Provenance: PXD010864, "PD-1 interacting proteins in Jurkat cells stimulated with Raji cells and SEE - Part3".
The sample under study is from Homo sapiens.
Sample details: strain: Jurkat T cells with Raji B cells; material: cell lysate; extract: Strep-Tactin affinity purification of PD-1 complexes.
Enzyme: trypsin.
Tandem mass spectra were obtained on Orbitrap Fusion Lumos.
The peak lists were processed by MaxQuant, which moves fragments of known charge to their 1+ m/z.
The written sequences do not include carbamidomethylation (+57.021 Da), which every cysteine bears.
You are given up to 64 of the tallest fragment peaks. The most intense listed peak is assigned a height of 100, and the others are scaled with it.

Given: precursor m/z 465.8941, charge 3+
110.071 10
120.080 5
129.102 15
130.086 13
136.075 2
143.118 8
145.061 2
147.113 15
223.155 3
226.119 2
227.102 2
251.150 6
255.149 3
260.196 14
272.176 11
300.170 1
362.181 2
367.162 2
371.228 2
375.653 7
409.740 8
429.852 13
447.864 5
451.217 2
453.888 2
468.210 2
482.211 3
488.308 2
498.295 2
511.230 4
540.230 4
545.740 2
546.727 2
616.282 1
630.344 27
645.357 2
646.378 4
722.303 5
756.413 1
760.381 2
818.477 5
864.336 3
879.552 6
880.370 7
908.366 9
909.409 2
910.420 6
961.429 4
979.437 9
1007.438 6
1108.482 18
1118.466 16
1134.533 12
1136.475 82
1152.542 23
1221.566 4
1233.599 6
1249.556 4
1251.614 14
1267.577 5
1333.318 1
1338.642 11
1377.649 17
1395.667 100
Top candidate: GSVLEPEGTVEIK plus a calcium ion in place of two protons (+37.947 Da), site not determined (prob. 90%)
Protein: Acetyl-CoA carboxylase 1 (ACACA, Q13085) | Position in protein: 2115-2127 | Observed mass: 1394.660 Da
Ions assigned:
110.071 10 ?
120.080 5 ?
129.102 15 y1-H2O
130.086 13 y1-NH3
136.075 2 ?
143.118 8 ?
145.061 2 b2
147.113 15 y1
223.155 3 ?
226.119 2 b3-H2O
227.102 2 int EP
251.150 6 ?
255.149 3 ?
260.196 14 y2
272.176 11 ?
300.170 1 ?
362.181 2 ?
367.162 2 ?
371.228 2 y3-H2O
375.653 7 ?
409.740 8 ?
429.852 13 ?
447.864 5 ?
451.217 2 ?
453.888 2 ?
468.210 2 ?
482.211 3 ?
488.308 2 y4
498.295 2 ?
511.230 4 y9-H2O 2+
540.230 4 ?
545.740 2 ?
546.727 2 ?
616.282 1 ?
630.344 27 ?
645.357 2 ?
646.378 4 y6
722.303 5 ?
756.413 1 ?
760.381 2 ?
818.477 5 ?
864.336 3 ?
879.552 6 ?
880.370 7 a9
908.366 9 b9
909.409 2 ?
910.420 6 y8
961.429 4 ?
979.437 9 a10
1007.438 6 b10
1108.482 18 a11
1118.466 16 b11-H2O
1134.533 12 y10-H2O
1136.475 82 b11
1152.542 23 y10
1221.566 4 a12
1233.599 6 y11-H2O
1249.556 4 b12
1251.614 14 y11
1267.577 5 ?
1333.318 1 ?
1338.642 11 y12
1377.649 17 ?
1395.667 100 p